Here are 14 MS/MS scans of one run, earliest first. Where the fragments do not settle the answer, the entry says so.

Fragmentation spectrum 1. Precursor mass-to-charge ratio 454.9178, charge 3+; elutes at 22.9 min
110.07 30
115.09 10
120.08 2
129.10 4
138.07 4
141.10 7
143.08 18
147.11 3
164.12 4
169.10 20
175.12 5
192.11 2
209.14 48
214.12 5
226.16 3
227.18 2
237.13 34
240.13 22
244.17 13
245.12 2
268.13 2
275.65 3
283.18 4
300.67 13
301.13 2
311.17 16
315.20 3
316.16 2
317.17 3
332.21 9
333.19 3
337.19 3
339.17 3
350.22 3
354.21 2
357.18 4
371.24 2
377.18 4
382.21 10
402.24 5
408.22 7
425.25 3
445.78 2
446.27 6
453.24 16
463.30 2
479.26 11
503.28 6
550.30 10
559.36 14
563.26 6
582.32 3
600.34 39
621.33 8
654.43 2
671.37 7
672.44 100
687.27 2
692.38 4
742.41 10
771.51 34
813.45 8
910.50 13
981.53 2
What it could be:
* AAAPAAPAAAPTSAPK | 0.99
Assignments: 147.11 = y1 +K | 244.17 = y2 +P | 315.20 = y3 +A | 402.24 = y4 +S | 503.28 = y5 +T | 600.34 = y6 +P | 300.67 = y6++ | 671.37 = y7 +A | 742.41 = y8 +A | 813.45 = y9 +A | 910.50 = y10 +P | 981.53 = y11 +A | 143.08 = b2 +AA | 214.12 = b3 +A | 311.17 = b4 +P | 382.21 = b5 +A | 453.24 = b6 +A | 550.30 = b7 +P | 621.33 = b8 +A | 692.38 = b9 +A | 129.10 = y1-H2O | 226.16 = y2-H2O | 582.32 = y6-H2O | 115.09 = a2 | 283.18 = a4 | 354.21 = a5 | 425.25 = a6 | 240.13 = int. AAP | 337.19 = int. PAAP | 357.18 = int. APTS | 408.22 = int. PAAPA | 479.26 = int. PAAPAA

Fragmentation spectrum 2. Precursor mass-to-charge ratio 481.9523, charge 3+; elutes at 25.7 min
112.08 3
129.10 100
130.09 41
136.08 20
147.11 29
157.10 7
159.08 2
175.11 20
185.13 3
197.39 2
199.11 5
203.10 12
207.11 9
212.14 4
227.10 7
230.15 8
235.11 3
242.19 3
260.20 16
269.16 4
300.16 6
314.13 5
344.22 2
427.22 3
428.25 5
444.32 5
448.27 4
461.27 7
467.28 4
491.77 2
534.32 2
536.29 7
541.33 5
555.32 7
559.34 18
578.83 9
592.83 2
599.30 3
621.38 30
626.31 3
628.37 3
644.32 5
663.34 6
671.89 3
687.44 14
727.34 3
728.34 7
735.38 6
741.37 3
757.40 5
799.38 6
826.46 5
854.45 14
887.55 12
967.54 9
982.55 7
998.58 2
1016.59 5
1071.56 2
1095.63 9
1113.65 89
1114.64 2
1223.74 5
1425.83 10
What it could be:
* TTKPESLKDAILK | 0.99
Assignments: 147.11 = y1 +K | 260.20 = y2 +L | 444.32 = y4 +AI | 559.34 = y5 +D | 687.44 = y6 +K | 344.22 = y6++ | 887.55 = y8 +SL | 1016.59 = y9 +E | 1113.65 = y10 +P | 621.38 = y11++ +K | 671.89 = y12++ +T | 448.27 = y12+++ | 203.10 = b2 +TT | 428.25 = b4 +KP | 644.32 = b6 +ES | 757.40 = b7 +L | 1071.56 = b10 +KDA | 536.29 = b10++ | 592.83 = b11++ +I | 129.10 = y1-H2O | 130.09 = y1-NH3 | 242.19 = y2-H2O | 541.33 = y5-H2O | 998.58 = y9-H2O | 1095.63 = y10-H2O | 1223.74 = y11-H2O | 157.10 = b3-H2O++ | 626.31 = b6-H2O | 175.11 = a2 | 185.13 = int. AI | 199.11 = int. PE-CO | 212.14 = int. TK-H2O | 227.10 = int. PE | 230.15 = int. TK | 300.16 = int. DAI | 314.13 = int. PES | 427.22 = int. PESL | 555.32 = int. PESLK

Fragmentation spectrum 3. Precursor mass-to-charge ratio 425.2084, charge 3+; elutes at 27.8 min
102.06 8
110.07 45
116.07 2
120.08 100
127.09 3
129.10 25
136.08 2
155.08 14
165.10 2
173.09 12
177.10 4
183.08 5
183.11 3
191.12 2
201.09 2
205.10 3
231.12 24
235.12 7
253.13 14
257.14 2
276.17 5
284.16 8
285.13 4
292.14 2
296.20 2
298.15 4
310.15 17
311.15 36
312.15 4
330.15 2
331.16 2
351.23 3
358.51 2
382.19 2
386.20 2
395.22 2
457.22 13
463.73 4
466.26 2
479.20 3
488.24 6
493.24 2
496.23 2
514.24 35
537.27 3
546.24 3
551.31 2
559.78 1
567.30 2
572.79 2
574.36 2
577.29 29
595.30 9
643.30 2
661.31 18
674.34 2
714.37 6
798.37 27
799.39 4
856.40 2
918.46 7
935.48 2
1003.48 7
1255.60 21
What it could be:
* EAFKHFGFGPH | 0.99
Assignments: 253.13 = y2 +PH | 310.15 = y3 +G | 457.22 = y4 +F | 514.24 = y5 +G | 661.31 = y6 +F | 331.16 = y6++ | 798.37 = y7 +H | 463.73 = y8++ +K | 537.27 = y9++ +F | 358.51 = y9+++ | 572.79 = y10++ +A | 382.19 = y10+++ | 201.09 = b2 +EA | 559.78 = b10++ | 235.12 = y2-H2O | 292.14 = y3-H2O | 183.08 = b2-H2O | 330.15 = b3-H2O | 595.30 = b5-H2O | 298.15 = b5-H2O++ | 799.39 = b7-H2O | 1003.48 = b9-H2O | 102.06 = a1 | 173.09 = a2 | 127.09 = int. GP-CO | 155.08 = int. GP | 177.10 = int. FG-CO | 205.10 = int. FG | 257.14 = int. HF-CO | 276.17 = int. FK | 285.13 = int. HF | 110.07 = immonium H | 120.08 = immonium F

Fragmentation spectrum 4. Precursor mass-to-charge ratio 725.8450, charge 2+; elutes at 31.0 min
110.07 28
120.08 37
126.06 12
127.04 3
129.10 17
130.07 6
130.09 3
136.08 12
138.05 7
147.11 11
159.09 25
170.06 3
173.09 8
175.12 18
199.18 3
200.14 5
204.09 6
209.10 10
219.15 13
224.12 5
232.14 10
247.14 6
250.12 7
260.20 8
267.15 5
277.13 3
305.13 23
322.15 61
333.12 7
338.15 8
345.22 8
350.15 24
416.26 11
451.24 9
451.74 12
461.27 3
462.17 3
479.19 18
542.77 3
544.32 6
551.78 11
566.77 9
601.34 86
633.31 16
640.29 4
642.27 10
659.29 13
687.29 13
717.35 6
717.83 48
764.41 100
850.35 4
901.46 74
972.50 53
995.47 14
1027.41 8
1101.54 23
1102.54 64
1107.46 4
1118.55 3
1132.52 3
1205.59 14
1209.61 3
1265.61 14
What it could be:
* WYEAHYGQALGR | 0.99
Assignments: 175.12 = y1 +R | 232.14 = y2 +G | 345.22 = y3 +L | 416.26 = y4 +A | 544.32 = y5 +Q | 601.34 = y6 +G | 764.41 = y7 +Y | 901.46 = y8 +H | 451.24 = y8++ | 972.50 = y9 +A | 1101.54 = y10 +E | 350.15 = b2 +WY | 479.19 = b3 +E | 687.29 = b5 +AH | 850.35 = b6 +Y | 322.15 = a2 | 659.29 = a5 | 209.10 = int. AH | 338.15 = int. EAH | 110.07 = immonium H | 136.08 = immonium Y | 159.09 = immonium W

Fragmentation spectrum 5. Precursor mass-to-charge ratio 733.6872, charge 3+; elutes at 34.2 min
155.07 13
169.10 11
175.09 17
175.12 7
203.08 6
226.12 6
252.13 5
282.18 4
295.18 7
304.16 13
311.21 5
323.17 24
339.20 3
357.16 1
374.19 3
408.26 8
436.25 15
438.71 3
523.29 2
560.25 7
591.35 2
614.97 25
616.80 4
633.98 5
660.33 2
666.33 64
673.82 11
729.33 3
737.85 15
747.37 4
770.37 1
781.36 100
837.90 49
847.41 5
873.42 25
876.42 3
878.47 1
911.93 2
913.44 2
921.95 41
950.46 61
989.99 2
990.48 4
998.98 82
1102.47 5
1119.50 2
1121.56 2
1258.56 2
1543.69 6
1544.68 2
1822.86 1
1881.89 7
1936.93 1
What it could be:
* AMPGPAISQNIGGEEGT[Formyl]KEER | 0.85
Assignments: 175.12 = y1 +R | 304.16 = y2 +E | 747.37 = y6 | 374.19 = y6++ | 876.42 = y7 +E | 438.71 = y7++ | 1119.50 = y10 +GGE | 560.25 = y10++ | 616.80 = y11++ +I | 673.82 = y12++ +N | 737.85 = y13++ +Q | 781.36 = y14++ +S | 837.90 = y15++ +I | 873.42 = y16++ +A | 921.95 = y17++ +P | 950.46 = y18++ +G | 633.98 = y18+++ | 998.98 = y19++ +P | 666.33 = y19+++ | 203.08 = b2 +AM | 357.16 = b4 +PG | 1102.47 = y10-NH3 | 729.33 = y13-NH3++ | 1543.69 = y14-H2O | 1544.68 = y14-NH3 | 913.44 = y17-NH3++ | 1881.89 = y18-H2O | 989.99 = y19-H2O++ | 990.48 = y19-NH3++ | 175.09 = a2 | 169.10 = int. PA | 226.12 = int. GPA | 252.13 = int. PGP | 282.18 = int. PAI | 323.17 = int. PGPA | 436.25 = int. PGPAI | 523.29 = int. PGPAIS

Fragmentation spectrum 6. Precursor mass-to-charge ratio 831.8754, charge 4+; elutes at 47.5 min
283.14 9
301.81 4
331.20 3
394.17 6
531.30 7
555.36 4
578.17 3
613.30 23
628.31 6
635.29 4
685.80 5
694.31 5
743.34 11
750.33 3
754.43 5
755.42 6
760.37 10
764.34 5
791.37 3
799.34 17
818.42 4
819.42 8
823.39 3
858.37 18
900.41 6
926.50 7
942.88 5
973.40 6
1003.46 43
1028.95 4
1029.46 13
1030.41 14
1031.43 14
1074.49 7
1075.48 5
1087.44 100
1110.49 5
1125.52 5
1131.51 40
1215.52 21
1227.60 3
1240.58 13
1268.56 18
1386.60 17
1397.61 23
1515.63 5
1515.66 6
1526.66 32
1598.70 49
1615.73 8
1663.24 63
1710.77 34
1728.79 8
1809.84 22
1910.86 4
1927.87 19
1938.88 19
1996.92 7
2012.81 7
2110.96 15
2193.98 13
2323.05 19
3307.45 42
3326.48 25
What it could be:
* RLNNDFAGDAGHEEALVEGNKGGDDDD[Dehydrated]GWLR | 0.80
* RLNNDFAGDAGHEEALVEGNKGGDDD[Dehydrated]DGWLR | 0.10
Assignments (top candidate): 531.30 = y4 | 628.31 = y5 +D[Dehydrated] | 743.34 = y6 +D | 858.37 = y7 +D | 973.40 = y8 +D | 1030.41 = y9 +G | 1087.44 = y10 +G | 1215.52 = y11 +K | 1386.60 = y13 +GN | 1515.66 = y14 +E | 1927.87 = y18 | 1028.95 = y19++ +E | 2193.98 = y20 +H | 613.30 = b5 | 760.37 = b6 +F | 1003.46 = b9 +AGD | 1074.49 = b10 +A | 1131.51 = b11 +G | 1268.56 = b12 +H | 1397.61 = b13 +E | 1526.66 = b14 +E | 799.34 = b15++ +A | 1710.77 = b16 +L | 1809.84 = b17 +V | 1938.88 = b18 +E | 1910.86 = y18-NH3 | 1240.58 = a12

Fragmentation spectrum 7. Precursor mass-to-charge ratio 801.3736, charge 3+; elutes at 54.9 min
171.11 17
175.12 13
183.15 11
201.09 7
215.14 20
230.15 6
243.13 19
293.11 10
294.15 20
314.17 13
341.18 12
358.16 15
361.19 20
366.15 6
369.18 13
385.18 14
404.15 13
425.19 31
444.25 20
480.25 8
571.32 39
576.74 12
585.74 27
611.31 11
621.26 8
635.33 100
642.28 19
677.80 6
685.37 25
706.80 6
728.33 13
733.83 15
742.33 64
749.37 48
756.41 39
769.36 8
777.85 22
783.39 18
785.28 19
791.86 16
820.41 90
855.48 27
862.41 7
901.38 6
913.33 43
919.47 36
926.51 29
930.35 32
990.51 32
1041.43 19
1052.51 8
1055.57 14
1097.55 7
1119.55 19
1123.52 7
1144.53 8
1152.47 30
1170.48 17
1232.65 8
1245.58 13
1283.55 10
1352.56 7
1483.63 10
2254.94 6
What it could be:
* [Glu->pyro-Glu]-EEYEDHQKELEAVANPIMM[Oxidation]K | 0.70
Assignments: 294.15 = y2 +M[Oxidation]K | 425.19 = y3 +M | 635.33 = y5 +PI | 749.37 = y6 +N | 820.41 = y7 +A | 919.47 = y8 +V | 990.51 = y9 +A | 1119.55 = y10 +E | 1232.65 = y11 +L | 404.15 = b3 +[Glu->pyro-Glu]-EEY | 785.28 = b6 +EDH | 913.33 = b7 +Q | 1041.43 = b8 +K | 1170.48 = b9 +E | 585.74 = b9++ | 1283.55 = b10 +L | 642.28 = b10++ | 706.80 = b11++ +E | 1483.63 = b12 +A | 742.33 = b12++ | 791.86 = b13++ +V | 230.15 = y2-CH4SO | 361.19 = y3-CH4SO | 571.32 = y5-CH4SO | 685.37 = y6-CH4SO | 855.48 = y8-CH4SO | 926.51 = y9-CH4SO | 1152.47 = b9-H2O | 576.74 = b9-H2O++ | 171.11 = int. AV | 201.09 = int. EA | 215.14 = int. EL-CO | 243.13 = int. EL | 293.11 = int. EY | 314.17 = int. LEA

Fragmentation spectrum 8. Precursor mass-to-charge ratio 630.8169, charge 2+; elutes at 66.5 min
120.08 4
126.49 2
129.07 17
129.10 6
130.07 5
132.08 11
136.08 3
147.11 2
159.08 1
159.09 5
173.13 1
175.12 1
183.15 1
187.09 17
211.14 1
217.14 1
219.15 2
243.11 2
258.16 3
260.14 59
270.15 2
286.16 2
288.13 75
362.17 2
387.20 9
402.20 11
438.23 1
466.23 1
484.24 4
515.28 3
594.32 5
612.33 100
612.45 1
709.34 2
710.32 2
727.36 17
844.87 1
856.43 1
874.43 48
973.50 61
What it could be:
* TWVFDPID[Dehydrated]GTK | 0.55
* TWVFDPIDGT[Dehydrated]K | 0.30
Assignments (top candidate): 147.11 = y1 +K | 402.20 = y4 +D[Dehydrated]GT | 515.28 = y5 +I | 612.33 = y6 +P | 727.36 = y7 +D | 874.43 = y8 +F | 973.50 = y9 +V | 288.13 = b2 +TW | 387.20 = b3 +V | 129.10 = y1-H2O | 594.32 = y6-H2O | 709.34 = y7-H2O | 260.14 = a2 | 159.08 = int. GT | 183.15 = int. PI-CO | 211.14 = int. PI | 258.16 = int. WV-CO | 286.16 = int. WV | 362.17 = int. VFD | 466.23 = int. PID[Dehydrated]GT | 120.08 = immonium F | 159.09 = immonium W

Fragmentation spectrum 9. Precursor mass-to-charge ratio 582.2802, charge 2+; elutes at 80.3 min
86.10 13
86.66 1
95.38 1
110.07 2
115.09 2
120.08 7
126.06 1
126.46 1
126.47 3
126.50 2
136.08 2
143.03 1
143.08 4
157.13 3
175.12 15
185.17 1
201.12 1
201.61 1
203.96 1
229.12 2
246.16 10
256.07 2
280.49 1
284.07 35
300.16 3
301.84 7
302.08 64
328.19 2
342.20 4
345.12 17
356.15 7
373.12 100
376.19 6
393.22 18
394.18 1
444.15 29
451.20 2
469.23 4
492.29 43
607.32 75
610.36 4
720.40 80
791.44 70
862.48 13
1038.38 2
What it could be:
* C[Pyro-carbamidomethyl]SAAALDVFAR | 0.70
Assignments: 175.12 = y1 +R | 246.16 = y2 +A | 393.22 = y3 +F | 492.29 = y4 +V | 607.32 = y5 +D | 720.40 = y6 +L | 791.44 = y7 +A | 862.48 = y8 +A | 302.08 = b3 +C[Pyro-carbamidomethyl]SA | 373.12 = b4 +A | 444.15 = b5 +A | 376.19 = y3-NH3 | 284.07 = b3-H2O | 345.12 = a4 | 115.09 = int. AA-CO | 143.08 = int. AA | 300.16 = int. ALD | 328.19 = int. LDV | 86.10 = immonium L/I | 120.08 = immonium F

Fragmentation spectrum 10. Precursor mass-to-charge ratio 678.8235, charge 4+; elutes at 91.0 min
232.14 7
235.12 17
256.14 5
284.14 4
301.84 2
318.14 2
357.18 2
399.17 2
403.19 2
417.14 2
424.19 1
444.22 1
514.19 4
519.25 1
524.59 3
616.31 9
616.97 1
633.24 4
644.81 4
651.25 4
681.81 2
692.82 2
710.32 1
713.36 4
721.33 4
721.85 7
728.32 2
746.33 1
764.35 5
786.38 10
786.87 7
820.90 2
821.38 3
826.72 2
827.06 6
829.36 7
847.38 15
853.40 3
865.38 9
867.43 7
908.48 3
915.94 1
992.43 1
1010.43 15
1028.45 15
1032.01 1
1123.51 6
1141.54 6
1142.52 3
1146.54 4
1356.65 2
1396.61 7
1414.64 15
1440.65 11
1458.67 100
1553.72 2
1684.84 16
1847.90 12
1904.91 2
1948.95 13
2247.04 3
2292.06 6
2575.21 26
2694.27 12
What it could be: no confident match

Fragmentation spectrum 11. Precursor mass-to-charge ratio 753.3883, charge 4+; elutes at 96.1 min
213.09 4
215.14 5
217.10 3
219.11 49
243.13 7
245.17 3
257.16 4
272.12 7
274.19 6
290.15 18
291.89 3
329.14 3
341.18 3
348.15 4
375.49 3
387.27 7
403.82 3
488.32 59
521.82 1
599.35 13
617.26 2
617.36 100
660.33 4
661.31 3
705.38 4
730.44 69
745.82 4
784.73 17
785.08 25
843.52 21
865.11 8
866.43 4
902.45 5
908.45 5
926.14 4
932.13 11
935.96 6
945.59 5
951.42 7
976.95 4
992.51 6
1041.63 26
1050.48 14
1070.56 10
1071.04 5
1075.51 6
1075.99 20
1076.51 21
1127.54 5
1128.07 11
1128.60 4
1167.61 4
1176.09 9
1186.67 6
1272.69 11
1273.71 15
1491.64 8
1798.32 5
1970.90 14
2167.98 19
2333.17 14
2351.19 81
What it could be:
* AFAEAGLPDGVIQYFHSGSPTIIETIVR with a sodium ion in place of a proton (+21.982 Da); the site is not settled | 0.90
Assignments: 274.19 = y2 +VR | 387.27 = y3 +I | 488.32 = y4 +T | 617.36 = y5 +E | 730.44 = y6 +I | 843.52 = y7 +I | 1041.63 = y9 +PT | 1272.69 = y12 +SGS | 705.38 = y13++ +H | 2351.19 = y21 | 1176.09 = y21++ | 219.11 = b2 +AF | 290.15 = b3 +A | 660.33 = b7 | 951.42 = b10 +PD[Cation:Na]G | 1050.48 = b11 +V | 2167.98 = b21 | 257.16 = y2-NH3 | 599.35 = y5-H2O | 2333.17 = y21-H2O | 1167.61 = y21-NH3++ | 976.95 = b19-NH3++ | 1075.51 = b21-H2O++ | 1075.99 = b21-NH3++ | 215.14 = int. TI | 243.13 = int. IE | 272.12 = int. AEA | 348.15 = int. FAE

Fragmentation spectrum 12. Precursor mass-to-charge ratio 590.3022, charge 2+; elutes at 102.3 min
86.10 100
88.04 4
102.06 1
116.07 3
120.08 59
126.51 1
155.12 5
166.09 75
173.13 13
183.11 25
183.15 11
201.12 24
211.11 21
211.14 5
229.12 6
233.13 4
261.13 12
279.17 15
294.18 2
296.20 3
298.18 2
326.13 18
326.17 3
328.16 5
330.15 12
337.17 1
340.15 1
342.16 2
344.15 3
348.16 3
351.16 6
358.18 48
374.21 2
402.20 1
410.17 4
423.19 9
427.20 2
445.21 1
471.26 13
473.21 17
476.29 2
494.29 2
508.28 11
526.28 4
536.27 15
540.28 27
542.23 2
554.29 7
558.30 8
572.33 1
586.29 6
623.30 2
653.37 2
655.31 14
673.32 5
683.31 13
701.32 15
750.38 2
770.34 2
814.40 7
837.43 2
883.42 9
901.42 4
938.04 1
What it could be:
* EVDPIM[Oxidation]LSIF | 0.99
Assignments: 166.09 = y1 +F | 279.17 = y2 +I | 229.12 = b2 +EV | 344.15 = b3 +D | 554.29 = b5 +PI | 701.32 = b6 +M[Oxidation] | 814.40 = b7 +L | 901.42 = b8 +S | 211.11 = b2-H2O | 326.13 = b3-H2O | 423.19 = b4-H2O | 536.27 = b5-H2O | 683.31 = b6-H2O | 837.43 = b8-CH4SO | 883.42 = b8-H2O | 102.06 = a1 | 201.12 = a2 | 673.32 = a6 | 183.15 = int. PI-CO | 211.14 = int. PI | 233.13 = int. IM[Oxidation]-CO | 261.13 = int. IM[Oxidation] | 326.17 = int. DPI | 330.15 = int. M[Oxidation]LS-H2O | 348.16 = int. M[Oxidation]LS | 358.18 = int. PIM[Oxidation] | 374.21 = int. IM[Oxidation]L | 471.26 = int. PIM[Oxidation]L | 473.21 = int. DPIM[Oxidation] | 558.30 = int. PIM[Oxidation]LS | 86.10 = immonium L/I | 88.04 = immonium D | 120.08 = immonium F

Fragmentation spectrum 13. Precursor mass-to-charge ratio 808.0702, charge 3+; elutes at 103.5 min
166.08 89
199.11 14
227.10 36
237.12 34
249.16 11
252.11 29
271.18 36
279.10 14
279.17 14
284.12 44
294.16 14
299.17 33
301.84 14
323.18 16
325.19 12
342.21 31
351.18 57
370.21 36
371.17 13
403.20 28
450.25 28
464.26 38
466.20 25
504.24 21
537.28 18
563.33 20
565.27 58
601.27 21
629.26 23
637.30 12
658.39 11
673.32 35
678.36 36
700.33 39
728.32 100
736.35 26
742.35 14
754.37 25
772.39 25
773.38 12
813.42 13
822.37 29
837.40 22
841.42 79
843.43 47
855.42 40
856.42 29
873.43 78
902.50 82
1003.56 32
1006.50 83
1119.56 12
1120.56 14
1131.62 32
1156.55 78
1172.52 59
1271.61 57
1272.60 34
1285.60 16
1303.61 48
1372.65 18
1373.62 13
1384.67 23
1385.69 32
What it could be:
* AGGLASTDVTPEGFLYDVGGHVIF | 0.90
Assignments: 279.17 = y2 +IF | 843.43 = y8 | 1006.50 = y9 +Y | 299.17 = b4 | 370.21 = b5 +A | 673.32 = b8 +STD | 772.39 = b9 +V | 873.43 = b10 +T | 1156.55 = b13 +PEG | 1303.61 = b14 +F | 754.37 = b9-H2O | 855.42 = b10-H2O | 1285.60 = b14-H2O | 271.18 = a4 | 342.21 = a5 | 252.11 = int. GGH | 284.12 = int. PEG | 294.16 = int. GHV | 351.18 = int. VGGH

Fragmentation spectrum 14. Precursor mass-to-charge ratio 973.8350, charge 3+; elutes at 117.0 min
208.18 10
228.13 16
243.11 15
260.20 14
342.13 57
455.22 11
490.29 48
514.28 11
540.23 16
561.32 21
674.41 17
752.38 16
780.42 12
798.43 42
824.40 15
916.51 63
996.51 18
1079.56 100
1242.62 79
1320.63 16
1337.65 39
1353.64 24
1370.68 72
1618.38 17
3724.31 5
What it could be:
* LATN[Deamidated]LVNAPTPEDLVQYYNQLATELK | 0.75
* LATNLVN[Deamidated]APTPEDLVQYYNQLATELK | 0.05
Assignments (top candidate): 260.20 = y2 +LK | 490.29 = y4 +TE | 561.32 = y5 +A | 674.41 = y6 +L | 916.51 = y8 +NQ | 1079.56 = y9 +Y | 1242.62 = y10 +Y | 1370.68 = y11 +Q | 514.28 = b5 | 798.43 = b8 +VNA | 996.51 = b10 +PT | 1337.65 = b13 +PED | 1353.64 = y11-NH3 | 780.42 = b8-H2O | 1320.63 = b13-NH3 | 228.13 = int. VQ | 243.11 = int. NQ | 342.13 = int. PED | 540.23 = int. PTPED

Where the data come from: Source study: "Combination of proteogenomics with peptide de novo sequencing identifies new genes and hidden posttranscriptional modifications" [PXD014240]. Sample origin: Sordaria macrospora. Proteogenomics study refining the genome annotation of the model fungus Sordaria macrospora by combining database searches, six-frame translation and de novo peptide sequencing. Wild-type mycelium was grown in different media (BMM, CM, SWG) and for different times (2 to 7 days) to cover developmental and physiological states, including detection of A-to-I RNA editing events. The proteins had been digested by trypsin.